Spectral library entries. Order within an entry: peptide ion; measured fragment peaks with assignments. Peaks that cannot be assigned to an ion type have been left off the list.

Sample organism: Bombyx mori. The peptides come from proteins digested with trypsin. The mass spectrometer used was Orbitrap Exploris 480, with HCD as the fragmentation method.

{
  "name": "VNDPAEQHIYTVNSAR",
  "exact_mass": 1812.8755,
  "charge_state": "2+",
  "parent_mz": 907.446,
  "mz_array": [169.098, 175.119, 214.119, 230.077, 284.125, 298.140, 329.146, 333.189, 413.169, 426.199, 447.232, 497.237, 530.782, 546.305, 563.258, 586.303, 626.281, 647.349, 659.332, 676.343, 694.850, 734.372, 734.868, 743.378, 754.340, 792.383, 800.891, 810.412, 857.914, 863.402, 891.398, 898.939, 923.496, 1004.483, 1060.556, 1171.589, 1188.615, 1317.658, 1388.695, 1485.748],
  "intensity_array": [103, 152, 75, 47, 50, 134, 167, 54, 55, 141, 133, 53, 67, 89, 125, 58, 90, 229, 59, 102, 50, 70, 140, 999, 77, 52, 112, 712, 65, 133, 148, 87, 443, 99, 537, 54, 300, 140, 84, 144],
  "annotation": ["internal PA", "y1", "b2", "internal ND", "internal DPA", "internal PAE", "b3", "y3", "internal DPAE", "b4", "y4", "b5", "y9²⁺", "y5", "internal PAEQH", "y10-NH3²⁺", "b6", "y6", "y11²⁺", "internal PAEQHI", "y12²⁺", "y13-H2O²⁺", "y13-NH3²⁺", "y13²⁺", "b7", "y14-NH3²⁺", "y14²⁺", "y7", "y15²⁺", "a8", "b8", "precursor-NH3²⁺", "y8", "b9", "y9", "y10-NH3", "y10", "y11", "y12", "y13"]
}
Confidence: 0.99

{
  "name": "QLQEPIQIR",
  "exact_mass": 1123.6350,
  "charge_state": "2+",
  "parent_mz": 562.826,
  "mz_array": [175.119, 214.156, 224.140, 225.123, 240.099, 242.150, 258.109, 288.204, 313.704, 339.204, 352.200, 353.183, 416.263, 481.241, 529.348, 553.821, 609.375, 626.400, 737.434, 755.443, 865.493, 866.480, 883.502, 996.588],
  "intensity_array": [254, 328, 219, 132, 52, 156, 112, 108, 107, 84, 83, 213, 132, 61, 60, 197, 59, 999, 59, 342, 55, 140, 550, 62],
  "annotation": ["y1", "a2", "b2-H2O", "b2-NH3", "internal QE-H2O", "b2", "internal QE", "y2", "y5²⁺", "internal PIQ", "b3-H2O", "b3-NH3", "y3", "b4-H2O", "y4", "precursor-H2O²⁺", "y5-NH3", "y5", "y6-H2O", "y6", "y7-H2O", "y7-NH3", "y7", "y8"]
}
Confidence: 0.99

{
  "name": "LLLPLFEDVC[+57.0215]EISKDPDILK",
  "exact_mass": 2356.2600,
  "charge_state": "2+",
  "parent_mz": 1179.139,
  "mz_array": [183.150, 199.181, 211.145, 213.088, 227.176, 260.198, 324.230, 326.172, 358.216, 373.281, 487.260, 585.364, 602.282, 700.393, 904.458, 915.522, 1009.517, 1028.601, 1066.063, 1157.636, 1317.677, 1416.733, 1531.783, 1660.823, 1772.938, 1807.892, 2018.027],
  "intensity_array": [363, 558, 375, 121, 937, 249, 123, 197, 173, 142, 189, 999, 295, 135, 121, 318, 607, 118, 134, 144, 292, 199, 221, 195, 136, 187, 298],
  "annotation": ["internal LP-CO", "a2", "internal LP", "internal DP", "b2", "y2", "internal LLP", "internal PDI", "internal PLF", "y3", "internal PLFE", "y5", "internal PLFED", "y6", "y15²⁺", "y8", "y17²⁺", "y9", "y18²⁺", "y10", "y11", "y12", "y13", "y14", "b15", "y15", "y17"]
}
Confidence: 0.99